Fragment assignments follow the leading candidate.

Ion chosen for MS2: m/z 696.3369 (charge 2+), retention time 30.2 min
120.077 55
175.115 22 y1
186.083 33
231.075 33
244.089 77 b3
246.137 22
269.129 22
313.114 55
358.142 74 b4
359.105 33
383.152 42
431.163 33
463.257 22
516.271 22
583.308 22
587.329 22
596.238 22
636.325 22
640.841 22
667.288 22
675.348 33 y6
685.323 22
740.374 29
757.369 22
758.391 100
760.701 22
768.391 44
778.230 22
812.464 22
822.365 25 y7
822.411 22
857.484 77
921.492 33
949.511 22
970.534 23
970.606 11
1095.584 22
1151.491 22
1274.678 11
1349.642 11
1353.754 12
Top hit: DGANLVM[+15.9949]VSNAER
Match probability: 90%
Competing matches: none
Molecular formula: C55H94N18O22S
Precursor mass error: +5.9 ppm
Matched intensity: 18%
Bonds covered: 5 of 12
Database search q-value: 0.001

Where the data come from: Proteolytic enzyme: trypsin.